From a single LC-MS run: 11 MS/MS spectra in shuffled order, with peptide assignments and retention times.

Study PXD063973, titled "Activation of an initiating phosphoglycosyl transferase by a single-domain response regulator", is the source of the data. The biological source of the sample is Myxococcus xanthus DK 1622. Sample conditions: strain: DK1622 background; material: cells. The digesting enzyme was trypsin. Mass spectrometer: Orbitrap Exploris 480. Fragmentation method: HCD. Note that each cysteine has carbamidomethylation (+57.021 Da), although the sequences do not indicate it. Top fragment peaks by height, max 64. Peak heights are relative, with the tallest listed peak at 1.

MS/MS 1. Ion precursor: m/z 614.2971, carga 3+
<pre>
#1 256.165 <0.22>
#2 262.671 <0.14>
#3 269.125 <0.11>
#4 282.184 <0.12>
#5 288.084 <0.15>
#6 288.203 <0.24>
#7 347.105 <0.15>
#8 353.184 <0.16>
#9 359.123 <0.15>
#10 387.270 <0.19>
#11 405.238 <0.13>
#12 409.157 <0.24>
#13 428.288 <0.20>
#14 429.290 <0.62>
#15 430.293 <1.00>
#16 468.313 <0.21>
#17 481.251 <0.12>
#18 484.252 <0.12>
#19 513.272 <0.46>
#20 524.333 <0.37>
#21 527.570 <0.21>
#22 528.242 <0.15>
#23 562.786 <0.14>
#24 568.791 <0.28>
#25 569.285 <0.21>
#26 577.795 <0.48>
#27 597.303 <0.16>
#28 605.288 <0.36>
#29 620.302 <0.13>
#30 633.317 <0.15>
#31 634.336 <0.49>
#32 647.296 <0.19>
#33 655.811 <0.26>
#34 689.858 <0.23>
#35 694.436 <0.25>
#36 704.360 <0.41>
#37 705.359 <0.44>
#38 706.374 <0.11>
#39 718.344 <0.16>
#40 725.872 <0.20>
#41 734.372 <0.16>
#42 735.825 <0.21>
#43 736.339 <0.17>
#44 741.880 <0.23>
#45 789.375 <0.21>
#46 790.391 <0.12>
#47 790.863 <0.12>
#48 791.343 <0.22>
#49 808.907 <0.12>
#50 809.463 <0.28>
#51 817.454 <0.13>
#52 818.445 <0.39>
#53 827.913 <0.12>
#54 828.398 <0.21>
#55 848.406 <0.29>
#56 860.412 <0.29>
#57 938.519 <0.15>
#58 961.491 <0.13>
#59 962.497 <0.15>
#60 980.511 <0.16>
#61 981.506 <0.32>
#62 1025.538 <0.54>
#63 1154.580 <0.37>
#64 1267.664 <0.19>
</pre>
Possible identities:
1. ADGDSQIESEDGIHVIR (0.90)
Interpreted peaks: 262.671 is y(4)^2+, 288.084 is internal DGD, 288.203 is y(2), 359.123 is b(4), 387.270 is y(3), 405.238 is y(7)^2+, 513.272 is y(9)^2+, 524.333 is y(4), 568.791 is y(10)-H2O^2+, 569.285 is y(10)-NH3^2+, 577.795 is y(10)^2+, 634.336 is y(11)^2+, 689.858 is y(12)-NH3^2+, 694.436 is y(6), 741.880 is y(13)^2+, 790.391 is y(14)-H2O^2+, 809.463 is y(7), 827.913 is y(15)^2+, 1025.538 is y(9), 1154.580 is y(10), 1267.664 is y(11)
Eluted at 18.8 min

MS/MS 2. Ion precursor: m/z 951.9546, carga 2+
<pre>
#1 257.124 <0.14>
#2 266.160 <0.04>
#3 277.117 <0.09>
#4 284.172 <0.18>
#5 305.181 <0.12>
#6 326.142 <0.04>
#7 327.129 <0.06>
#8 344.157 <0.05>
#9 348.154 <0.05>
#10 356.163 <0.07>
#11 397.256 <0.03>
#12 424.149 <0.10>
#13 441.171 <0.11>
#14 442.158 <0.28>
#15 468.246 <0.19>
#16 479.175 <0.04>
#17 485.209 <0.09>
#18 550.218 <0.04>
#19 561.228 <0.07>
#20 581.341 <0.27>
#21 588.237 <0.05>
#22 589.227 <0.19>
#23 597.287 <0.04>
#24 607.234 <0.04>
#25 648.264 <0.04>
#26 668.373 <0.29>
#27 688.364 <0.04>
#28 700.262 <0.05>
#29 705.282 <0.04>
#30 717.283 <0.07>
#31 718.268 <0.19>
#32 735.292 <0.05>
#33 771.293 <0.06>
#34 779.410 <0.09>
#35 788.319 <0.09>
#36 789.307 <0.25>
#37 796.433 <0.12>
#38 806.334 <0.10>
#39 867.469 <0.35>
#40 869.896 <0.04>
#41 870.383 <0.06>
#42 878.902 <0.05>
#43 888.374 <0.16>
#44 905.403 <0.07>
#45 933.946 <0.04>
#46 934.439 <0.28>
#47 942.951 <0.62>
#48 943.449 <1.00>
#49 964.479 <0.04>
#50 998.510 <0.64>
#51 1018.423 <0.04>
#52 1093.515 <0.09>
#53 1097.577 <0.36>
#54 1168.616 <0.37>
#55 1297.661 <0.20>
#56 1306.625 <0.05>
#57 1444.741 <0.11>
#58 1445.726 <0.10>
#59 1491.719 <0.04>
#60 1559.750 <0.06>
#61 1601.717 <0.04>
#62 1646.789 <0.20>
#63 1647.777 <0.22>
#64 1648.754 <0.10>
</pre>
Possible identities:
1. QQSDFEAVMAQSPSLHK (0.99)
Interpreted peaks: 257.124 is b(2), 266.160 is y(2)-H2O, 277.117 is internal FE, 284.172 is y(2), 327.129 is b(3)-NH3, 344.157 is b(3), 348.154 is internal FEA, 397.256 is y(3), 441.171 is b(4)-H2O, 442.158 is b(4)-NH3, 479.175 is internal SDFE, 581.341 is y(5), 588.237 is b(5)-H2O, 589.227 is b(5)-NH3, 668.373 is y(6), 717.283 is b(6)-H2O, 718.268 is b(6)-NH3, 735.292 is b(6), 779.410 is y(7)-NH3, 788.319 is b(7)-H2O, 789.307 is b(7)-NH3, 796.433 is y(7), 806.334 is b(7), 867.469 is y(8), 869.896 is b(16)-H2O^2+, 870.383 is b(16)-NH3^2+, 878.902 is b(16)^2+, 888.374 is b(8)-NH3, 905.403 is b(8), 942.951 is precursor-H2O^2+, 943.449 is precursor-NH3^2+, 998.510 is y(9), 1018.423 is b(9)-H2O, 1097.577 is y(10), 1168.616 is y(11), 1297.661 is y(12), 1559.750 is y(14), 1601.717 is b(15)-H2O, 1646.789 is y(15)
Eluted at 22.4 min

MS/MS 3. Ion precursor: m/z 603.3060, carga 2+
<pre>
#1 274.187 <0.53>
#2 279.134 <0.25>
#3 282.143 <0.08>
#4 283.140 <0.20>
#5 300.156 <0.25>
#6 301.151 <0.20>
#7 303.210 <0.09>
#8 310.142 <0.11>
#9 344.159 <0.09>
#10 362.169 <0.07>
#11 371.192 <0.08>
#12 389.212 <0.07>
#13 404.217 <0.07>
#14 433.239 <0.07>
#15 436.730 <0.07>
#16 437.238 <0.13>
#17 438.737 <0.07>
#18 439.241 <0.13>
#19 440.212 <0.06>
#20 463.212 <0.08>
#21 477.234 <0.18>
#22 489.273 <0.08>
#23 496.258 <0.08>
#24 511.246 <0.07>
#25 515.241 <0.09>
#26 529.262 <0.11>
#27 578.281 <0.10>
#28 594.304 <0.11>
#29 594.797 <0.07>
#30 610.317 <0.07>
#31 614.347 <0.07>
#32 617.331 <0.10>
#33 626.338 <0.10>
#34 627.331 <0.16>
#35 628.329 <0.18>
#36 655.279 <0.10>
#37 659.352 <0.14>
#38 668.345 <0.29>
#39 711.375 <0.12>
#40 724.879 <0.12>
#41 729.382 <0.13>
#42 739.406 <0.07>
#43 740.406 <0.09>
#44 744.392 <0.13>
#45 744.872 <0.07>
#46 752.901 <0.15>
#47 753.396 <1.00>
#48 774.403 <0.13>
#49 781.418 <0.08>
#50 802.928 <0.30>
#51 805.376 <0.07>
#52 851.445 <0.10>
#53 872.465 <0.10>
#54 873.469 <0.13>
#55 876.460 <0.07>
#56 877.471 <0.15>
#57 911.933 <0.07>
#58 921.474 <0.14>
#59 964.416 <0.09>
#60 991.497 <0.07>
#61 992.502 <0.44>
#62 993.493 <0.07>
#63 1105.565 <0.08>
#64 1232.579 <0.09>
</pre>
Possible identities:
1. LDAASAVTPTYP (0.99)
Interpreted peaks: 279.134 is y(2), 282.143 is b(3)-H2O, 300.156 is b(3), 301.151 is internal AASA, 362.169 is y(3)-H2O, 371.192 is b(4), 440.212 is b(5)-H2O, 477.234 is y(4), 511.246 is b(6)-H2O, 529.262 is b(6), 578.281 is y(5), 594.304 is precursor-H2O^2+, 594.797 is precursor-NH3^2+, 610.317 is b(7)-H2O, 628.329 is b(7), 729.382 is b(8)
Eluted at 24.6 min

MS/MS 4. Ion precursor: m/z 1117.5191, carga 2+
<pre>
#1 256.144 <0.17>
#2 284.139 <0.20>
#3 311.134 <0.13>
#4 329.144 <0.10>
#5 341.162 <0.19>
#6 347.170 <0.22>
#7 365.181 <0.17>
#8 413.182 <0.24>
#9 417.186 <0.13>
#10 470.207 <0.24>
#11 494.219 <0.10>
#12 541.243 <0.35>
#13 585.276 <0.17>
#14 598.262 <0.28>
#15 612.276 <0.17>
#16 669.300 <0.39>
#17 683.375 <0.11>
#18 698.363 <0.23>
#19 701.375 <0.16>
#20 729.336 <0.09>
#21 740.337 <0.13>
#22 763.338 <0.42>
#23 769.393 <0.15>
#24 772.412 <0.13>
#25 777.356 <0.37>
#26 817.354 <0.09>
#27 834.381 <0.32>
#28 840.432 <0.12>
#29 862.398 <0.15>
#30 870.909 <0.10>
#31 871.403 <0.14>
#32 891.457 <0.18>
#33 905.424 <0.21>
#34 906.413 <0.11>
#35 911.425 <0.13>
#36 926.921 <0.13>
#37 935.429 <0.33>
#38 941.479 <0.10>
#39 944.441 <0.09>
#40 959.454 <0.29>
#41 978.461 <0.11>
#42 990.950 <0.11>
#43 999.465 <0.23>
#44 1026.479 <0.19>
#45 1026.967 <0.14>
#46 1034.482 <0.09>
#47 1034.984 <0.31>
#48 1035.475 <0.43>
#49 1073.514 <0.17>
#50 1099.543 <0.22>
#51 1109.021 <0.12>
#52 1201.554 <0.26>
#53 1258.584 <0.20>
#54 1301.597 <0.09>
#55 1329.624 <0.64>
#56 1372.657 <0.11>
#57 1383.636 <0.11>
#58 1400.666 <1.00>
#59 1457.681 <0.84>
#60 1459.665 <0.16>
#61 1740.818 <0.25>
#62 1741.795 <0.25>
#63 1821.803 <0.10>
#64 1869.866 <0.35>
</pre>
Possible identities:
1. IEGNPDHPVNQGAAGPWEQAF (0.99)
Interpreted peaks: 256.144 is internal PW-CO, 284.139 is internal PW, 311.134 is internal EQA-H2O, 329.144 is internal EQA, 341.162 is internal GPW, 347.170 is y(3)-H2O, 365.181 is y(3), 413.182 is internal PWE, 470.207 is internal GPWE, 494.219 is y(4), 541.243 is internal PWEQ, 612.276 is internal PWEQA, 729.336 is b(15)^2+, 763.338 is b(7), 777.356 is y(6), 817.354 is y(7)-NH3, 834.381 is y(7), 862.398 is y(16)^2+, 870.909 is b(17)^2+, 871.403 is b(17)^2+ isotope, 905.424 is y(8), 926.921 is b(18)-NH3^2+, 935.429 is b(18)^2+, 959.454 is b(9), 990.950 is b(19)-NH3^2+, 999.465 is b(19)^2+, 1026.479 is b(20)-NH3^2+, 1034.984 is b(20)^2+, 1073.514 is b(10), 1109.021 is precursor-NH3^2+, 1201.554 is b(11), 1258.584 is b(12), 1329.624 is b(13), 1372.657 is a(14), 1383.636 is b(14)-NH3, 1400.666 is b(14), 1457.681 is b(15), 1740.818 is b(17), 1869.866 is b(18)
Eluted at 27.3 min

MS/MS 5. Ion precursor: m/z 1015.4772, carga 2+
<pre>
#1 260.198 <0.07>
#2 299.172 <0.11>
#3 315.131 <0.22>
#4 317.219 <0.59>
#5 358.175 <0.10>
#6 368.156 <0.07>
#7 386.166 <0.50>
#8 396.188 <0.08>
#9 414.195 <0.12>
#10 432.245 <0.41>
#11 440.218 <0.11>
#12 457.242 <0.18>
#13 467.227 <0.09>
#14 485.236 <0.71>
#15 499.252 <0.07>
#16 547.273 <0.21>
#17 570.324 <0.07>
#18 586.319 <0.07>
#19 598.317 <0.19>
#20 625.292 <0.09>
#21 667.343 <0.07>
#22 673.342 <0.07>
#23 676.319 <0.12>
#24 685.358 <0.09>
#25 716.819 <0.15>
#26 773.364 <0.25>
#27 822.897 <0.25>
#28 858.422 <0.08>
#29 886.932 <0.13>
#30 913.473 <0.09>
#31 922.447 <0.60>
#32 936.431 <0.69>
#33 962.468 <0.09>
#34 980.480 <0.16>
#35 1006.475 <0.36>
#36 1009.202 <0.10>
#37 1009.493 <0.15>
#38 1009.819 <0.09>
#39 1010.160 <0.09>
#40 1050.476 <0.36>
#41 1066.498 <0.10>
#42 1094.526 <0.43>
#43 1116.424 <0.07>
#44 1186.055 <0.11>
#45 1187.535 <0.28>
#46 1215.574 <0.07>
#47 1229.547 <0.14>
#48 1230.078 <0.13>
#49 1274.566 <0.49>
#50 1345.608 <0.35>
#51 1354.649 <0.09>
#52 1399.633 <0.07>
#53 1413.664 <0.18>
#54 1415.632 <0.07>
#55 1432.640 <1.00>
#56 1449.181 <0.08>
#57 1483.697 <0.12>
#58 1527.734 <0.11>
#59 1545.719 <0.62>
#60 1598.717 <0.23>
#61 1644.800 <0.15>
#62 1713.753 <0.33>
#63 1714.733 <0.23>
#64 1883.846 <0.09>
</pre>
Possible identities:
1. ADAGAVISASHNPYEDN[Deamidated]GIK (0.99)
Interpreted peaks: 260.198 is y(2), 299.172 is internal AGAV, 315.131 is b(4), 317.219 is y(3), 358.175 is a(5), 368.156 is b(5)-H2O, 386.166 is b(5), 432.245 is y(4), 457.242 is a(6), 467.227 is b(6)-H2O, 485.236 is b(6), 547.273 is y(5), 570.324 is a(7), 598.317 is b(7), 667.343 is b(8)-H2O, 676.319 is y(6), 685.358 is b(8), 716.819 is y(13)^2+, 773.364 is y(14)^2+, 822.897 is y(15)^2+, 858.422 is y(16)^2+, 886.932 is y(17)^2+, 922.447 is y(18)^2+, 936.431 is y(8), 962.468 is b(11)-H2O, 980.480 is b(11), 1006.475 is precursor-H2O^2+, 1050.476 is y(9), 1094.526 is b(12), 1187.535 is y(10), 1274.566 is y(11), 1345.608 is y(12), 1354.649 is b(14), 1432.640 is y(13), 1483.697 is b(15), 1545.719 is y(14), 1598.717 is b(16), 1644.800 is y(15), 1713.753 is b(17), 1883.846 is b(19)
Eluted at 19.1 min

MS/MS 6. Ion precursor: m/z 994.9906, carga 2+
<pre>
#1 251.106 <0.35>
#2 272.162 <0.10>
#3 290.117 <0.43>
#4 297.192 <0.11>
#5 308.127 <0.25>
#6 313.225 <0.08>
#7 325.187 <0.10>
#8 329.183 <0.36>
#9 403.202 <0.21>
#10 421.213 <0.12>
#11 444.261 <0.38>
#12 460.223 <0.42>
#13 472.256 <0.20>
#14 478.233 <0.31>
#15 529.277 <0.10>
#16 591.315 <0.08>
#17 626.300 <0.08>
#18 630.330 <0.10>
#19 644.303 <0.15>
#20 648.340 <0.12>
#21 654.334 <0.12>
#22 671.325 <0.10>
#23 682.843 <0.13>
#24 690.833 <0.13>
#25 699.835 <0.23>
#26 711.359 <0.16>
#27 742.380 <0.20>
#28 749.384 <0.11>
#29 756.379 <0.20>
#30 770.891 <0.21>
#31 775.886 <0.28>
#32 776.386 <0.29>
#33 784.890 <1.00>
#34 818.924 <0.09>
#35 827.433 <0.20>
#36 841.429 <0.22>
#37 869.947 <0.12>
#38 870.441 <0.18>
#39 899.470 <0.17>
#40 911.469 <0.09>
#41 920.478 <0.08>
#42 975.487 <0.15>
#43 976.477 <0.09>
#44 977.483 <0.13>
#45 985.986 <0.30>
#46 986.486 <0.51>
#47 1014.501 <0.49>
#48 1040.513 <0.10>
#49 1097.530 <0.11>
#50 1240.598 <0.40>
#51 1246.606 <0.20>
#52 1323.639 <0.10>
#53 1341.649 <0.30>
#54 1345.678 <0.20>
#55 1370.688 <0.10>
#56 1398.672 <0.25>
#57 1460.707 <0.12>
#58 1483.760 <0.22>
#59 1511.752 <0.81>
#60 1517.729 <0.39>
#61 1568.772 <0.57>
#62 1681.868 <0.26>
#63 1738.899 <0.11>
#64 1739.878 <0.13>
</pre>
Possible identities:
1. FGGPIGDVRDPETGLGIGTM (0.99)
Interpreted peaks: 251.106 is y(2), 272.162 is internal TGL, 290.117 is y(3)-H2O, 308.127 is y(3), 325.187 is internal GGPI, 329.183 is internal TGLG, 403.202 is y(4)-H2O, 421.213 is y(4), 444.261 is a(5), 460.223 is y(5)-H2O, 472.256 is b(5), 478.233 is y(5), 529.277 is b(6), 591.315 is y(6), 626.300 is b(7)-H2O, 630.330 is y(7)-H2O, 644.303 is b(7), 648.340 is y(7), 671.325 is b(13)^2+, 690.833 is b(14)-H2O^2+, 699.835 is b(14)^2+, 749.384 is y(8), 756.379 is b(15)^2+, 775.886 is b(16)-H2O^2+, 776.386 is b(16)-NH3^2+, 784.890 is b(16)^2+, 841.429 is b(17)^2+, 869.947 is b(18)^2+, 899.470 is b(9), 911.469 is b(19)-H2O^2+, 920.478 is b(19)^2+, 975.487 is y(10), 985.986 is precursor-H2O^2+, 986.486 is precursor-NH3^2+, 1014.501 is b(10), 1240.598 is b(12), 1246.606 is y(12), 1323.639 is b(13)-H2O, 1341.649 is b(13), 1345.678 is y(13), 1398.672 is b(14), 1460.707 is y(14), 1483.760 is a(15), 1511.752 is b(15), 1517.729 is y(15), 1568.772 is b(16), 1681.868 is b(17), 1738.899 is b(18)
Eluted at 31.7 min

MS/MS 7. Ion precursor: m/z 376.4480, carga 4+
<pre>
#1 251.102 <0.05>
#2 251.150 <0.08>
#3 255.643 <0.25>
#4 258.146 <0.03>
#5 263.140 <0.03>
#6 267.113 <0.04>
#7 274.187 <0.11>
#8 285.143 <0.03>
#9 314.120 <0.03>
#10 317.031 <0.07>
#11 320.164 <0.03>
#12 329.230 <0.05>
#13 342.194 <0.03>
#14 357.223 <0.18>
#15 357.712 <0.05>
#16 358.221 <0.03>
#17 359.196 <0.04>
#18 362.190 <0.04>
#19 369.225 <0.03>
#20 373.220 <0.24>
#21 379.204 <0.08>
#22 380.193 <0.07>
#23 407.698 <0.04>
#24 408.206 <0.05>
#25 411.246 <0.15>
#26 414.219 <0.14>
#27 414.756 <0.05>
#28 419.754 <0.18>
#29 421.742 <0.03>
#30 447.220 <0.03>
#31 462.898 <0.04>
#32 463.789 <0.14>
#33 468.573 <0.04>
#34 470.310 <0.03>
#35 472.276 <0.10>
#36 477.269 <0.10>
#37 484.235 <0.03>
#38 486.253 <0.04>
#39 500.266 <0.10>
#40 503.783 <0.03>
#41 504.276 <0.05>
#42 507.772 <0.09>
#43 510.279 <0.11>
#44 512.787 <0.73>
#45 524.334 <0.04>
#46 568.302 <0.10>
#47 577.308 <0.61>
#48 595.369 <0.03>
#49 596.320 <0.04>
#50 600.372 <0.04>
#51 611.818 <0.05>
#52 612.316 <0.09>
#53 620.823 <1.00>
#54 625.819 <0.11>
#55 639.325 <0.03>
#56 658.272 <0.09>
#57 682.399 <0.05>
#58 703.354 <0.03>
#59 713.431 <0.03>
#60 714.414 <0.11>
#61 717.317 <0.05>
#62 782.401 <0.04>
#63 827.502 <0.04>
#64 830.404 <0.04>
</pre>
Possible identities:
1. VYSEADRSALHVR (0.99)
Interpreted peaks: 251.102 is internal YS, 251.150 is internal LH, 263.140 is b(2), 274.187 is y(2), 342.194 is y(9)^3+, 411.246 is y(3), 414.219 is y(11)^3+, 419.754 is y(7)^2+, 468.573 is y(12)^3+, 477.269 is y(8)^2+, 503.783 is y(9)-H2O^2+, 504.276 is y(9)-NH3^2+, 512.787 is y(9)^2+, 524.334 is y(4), 568.302 is y(10)-H2O^2+, 577.308 is y(10)^2+, 595.369 is y(5), 611.818 is y(11)-H2O^2+, 612.316 is y(11)-NH3^2+, 620.823 is y(11)^2+, 682.399 is y(6)
Eluted at 12.2 min

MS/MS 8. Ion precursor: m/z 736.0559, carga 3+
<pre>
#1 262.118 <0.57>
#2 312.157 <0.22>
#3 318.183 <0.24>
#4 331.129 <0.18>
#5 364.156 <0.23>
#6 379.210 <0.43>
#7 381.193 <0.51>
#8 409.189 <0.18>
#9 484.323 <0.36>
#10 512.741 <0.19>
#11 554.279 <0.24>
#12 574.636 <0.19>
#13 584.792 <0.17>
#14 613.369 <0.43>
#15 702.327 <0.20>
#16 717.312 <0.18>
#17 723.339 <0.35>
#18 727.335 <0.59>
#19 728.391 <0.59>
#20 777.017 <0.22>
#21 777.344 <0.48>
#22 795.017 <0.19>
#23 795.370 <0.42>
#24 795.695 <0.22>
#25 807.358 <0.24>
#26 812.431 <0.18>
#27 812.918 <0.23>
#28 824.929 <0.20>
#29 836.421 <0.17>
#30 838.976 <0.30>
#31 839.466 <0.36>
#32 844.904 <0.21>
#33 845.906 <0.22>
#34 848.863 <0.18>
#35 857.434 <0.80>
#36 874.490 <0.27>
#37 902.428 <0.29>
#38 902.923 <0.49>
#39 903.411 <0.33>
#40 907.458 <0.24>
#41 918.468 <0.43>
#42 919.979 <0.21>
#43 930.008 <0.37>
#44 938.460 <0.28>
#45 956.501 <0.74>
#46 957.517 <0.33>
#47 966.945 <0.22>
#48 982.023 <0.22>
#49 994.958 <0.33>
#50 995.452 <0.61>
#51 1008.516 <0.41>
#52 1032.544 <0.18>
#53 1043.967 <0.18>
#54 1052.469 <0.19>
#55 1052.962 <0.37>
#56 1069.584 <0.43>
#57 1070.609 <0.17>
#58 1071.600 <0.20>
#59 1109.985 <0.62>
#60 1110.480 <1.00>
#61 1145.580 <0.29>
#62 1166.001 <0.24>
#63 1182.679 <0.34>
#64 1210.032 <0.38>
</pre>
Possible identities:
1. AGN[Deamidated]SQAPFHILLVEDEPVIR (0.90)
Interpreted peaks: 331.129 is b(4), 484.323 is y(4), 512.741 is b(10)^2+, 613.369 is y(5), 728.391 is y(6), 838.976 is y(14)^2+, 857.434 is y(7), 874.490 is y(15)^2+, 930.008 is y(16)-NH3^2+, 956.501 is y(8), 982.023 is y(17)^2+, 1069.584 is y(9), 1182.679 is y(10)
Eluted at 34.0 min

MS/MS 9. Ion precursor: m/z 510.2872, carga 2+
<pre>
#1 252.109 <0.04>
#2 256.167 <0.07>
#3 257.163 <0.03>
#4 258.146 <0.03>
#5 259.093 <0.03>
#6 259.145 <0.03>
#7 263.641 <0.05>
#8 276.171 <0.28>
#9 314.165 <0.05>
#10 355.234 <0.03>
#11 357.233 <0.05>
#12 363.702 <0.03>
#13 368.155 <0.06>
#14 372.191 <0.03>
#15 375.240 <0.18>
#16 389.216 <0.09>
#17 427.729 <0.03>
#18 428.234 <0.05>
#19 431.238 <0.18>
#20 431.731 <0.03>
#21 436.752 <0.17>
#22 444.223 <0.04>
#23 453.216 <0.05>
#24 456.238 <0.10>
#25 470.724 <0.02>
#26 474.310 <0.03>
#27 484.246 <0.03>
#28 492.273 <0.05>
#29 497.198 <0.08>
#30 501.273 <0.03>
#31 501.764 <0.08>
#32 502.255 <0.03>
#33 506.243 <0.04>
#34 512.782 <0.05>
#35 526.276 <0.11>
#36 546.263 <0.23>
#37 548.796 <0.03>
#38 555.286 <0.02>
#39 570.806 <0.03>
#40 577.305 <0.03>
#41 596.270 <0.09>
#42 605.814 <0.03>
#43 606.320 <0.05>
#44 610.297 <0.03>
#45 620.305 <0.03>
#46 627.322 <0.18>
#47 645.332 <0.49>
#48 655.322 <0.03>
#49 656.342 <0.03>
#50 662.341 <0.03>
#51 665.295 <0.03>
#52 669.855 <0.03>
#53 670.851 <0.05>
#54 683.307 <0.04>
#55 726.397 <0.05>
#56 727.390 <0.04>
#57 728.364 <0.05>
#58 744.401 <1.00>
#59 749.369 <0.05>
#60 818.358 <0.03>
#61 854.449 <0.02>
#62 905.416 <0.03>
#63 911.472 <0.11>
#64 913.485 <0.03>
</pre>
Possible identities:
1. FKVVDAQGR (0.99)
Interpreted peaks: 259.145 is b(2)-NH3, 276.171 is b(2), 314.165 is y(6)-H2O^2+, 357.233 is b(3)-H2O, 363.702 is y(7)-H2O^2+, 375.240 is b(3), 431.238 is y(4), 436.752 is y(8)^2+, 474.310 is b(4), 546.263 is y(5), 627.322 is y(6)-H2O, 645.332 is y(6), 726.397 is y(7)-H2O, 744.401 is y(7)
Eluted at 12.2 min

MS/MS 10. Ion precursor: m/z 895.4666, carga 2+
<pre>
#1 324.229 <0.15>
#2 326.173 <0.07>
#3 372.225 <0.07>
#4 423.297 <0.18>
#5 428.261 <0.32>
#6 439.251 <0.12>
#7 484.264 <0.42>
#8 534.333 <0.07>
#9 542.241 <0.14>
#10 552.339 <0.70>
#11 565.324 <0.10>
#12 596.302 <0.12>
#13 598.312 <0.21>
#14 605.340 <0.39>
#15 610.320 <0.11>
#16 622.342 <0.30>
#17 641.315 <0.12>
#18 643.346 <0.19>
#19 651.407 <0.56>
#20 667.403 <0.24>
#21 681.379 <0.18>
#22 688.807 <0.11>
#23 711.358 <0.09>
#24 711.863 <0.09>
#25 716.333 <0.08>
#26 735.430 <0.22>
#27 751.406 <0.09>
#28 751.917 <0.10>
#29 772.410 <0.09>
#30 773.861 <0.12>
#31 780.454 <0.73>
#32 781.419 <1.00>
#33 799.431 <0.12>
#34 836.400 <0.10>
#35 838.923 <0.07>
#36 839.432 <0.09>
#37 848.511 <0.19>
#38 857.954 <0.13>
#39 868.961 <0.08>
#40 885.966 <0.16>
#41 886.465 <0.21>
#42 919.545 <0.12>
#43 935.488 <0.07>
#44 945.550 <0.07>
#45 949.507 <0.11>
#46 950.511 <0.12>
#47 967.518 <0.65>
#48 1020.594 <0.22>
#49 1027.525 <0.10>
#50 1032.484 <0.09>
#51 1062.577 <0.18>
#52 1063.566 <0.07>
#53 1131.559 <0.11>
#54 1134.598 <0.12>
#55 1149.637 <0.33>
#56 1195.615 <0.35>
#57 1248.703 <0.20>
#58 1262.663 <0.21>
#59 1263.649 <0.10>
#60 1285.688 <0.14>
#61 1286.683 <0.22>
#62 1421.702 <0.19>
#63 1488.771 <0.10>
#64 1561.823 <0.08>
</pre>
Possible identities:
1. IDPSEVETALLGHPGVR (0.90)
Interpreted peaks: 326.173 is b(3), 428.261 is y(4), 542.241 is b(5), 565.324 is y(5), 622.342 is y(6), 641.315 is b(6), 735.430 is y(7), 772.410 is y(15)-H2O^2+, 781.419 is y(15)^2+, 848.511 is y(8), 886.465 is precursor-H2O^2+, 919.545 is y(9), 1020.594 is y(10), 1149.637 is y(11), 1248.703 is y(12), 1561.823 is y(15)
Eluted at 30.7 min

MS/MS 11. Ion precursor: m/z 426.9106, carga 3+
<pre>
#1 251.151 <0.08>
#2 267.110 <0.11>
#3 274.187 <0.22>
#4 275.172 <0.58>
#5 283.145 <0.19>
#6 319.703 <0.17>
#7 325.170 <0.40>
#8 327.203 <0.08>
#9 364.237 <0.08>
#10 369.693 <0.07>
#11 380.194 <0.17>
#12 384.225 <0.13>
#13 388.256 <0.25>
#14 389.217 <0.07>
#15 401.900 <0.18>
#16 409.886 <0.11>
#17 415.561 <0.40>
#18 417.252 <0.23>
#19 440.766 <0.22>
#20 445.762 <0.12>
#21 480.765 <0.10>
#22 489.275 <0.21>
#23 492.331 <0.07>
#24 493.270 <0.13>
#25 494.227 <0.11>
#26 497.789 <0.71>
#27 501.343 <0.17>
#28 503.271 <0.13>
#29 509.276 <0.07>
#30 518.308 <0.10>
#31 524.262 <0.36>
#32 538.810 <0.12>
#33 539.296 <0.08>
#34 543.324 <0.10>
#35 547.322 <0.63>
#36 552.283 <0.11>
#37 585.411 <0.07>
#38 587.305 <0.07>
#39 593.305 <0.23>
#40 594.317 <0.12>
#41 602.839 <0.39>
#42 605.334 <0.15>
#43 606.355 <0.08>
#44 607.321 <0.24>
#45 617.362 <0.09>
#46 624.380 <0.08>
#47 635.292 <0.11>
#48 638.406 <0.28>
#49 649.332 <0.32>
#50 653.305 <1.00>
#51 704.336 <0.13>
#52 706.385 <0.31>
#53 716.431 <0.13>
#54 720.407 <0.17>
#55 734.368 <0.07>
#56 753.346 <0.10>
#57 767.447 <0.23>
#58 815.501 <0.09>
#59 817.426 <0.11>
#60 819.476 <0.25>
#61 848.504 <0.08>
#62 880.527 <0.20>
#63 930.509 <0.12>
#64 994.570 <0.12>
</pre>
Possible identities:
1. GQVNLEHIIKQ (0.99)
Interpreted peaks: 275.172 is y(2), 319.703 is y(5)^2+, 327.203 is internal VNL, 364.237 is internal HII, 380.194 is internal LEH, 384.225 is y(6)^2+, 388.256 is y(3), 440.766 is y(7)^2+, 489.275 is y(8)-NH3^2+, 492.331 is internal HIIK, 497.789 is y(8)^2+, 501.343 is y(4), 538.810 is y(9)-NH3^2+, 547.322 is y(9)^2+, 602.839 is y(10)-NH3^2+, 638.406 is y(5), 767.447 is y(6), 880.527 is y(7), 994.570 is y(8)
Eluted at 20.2 min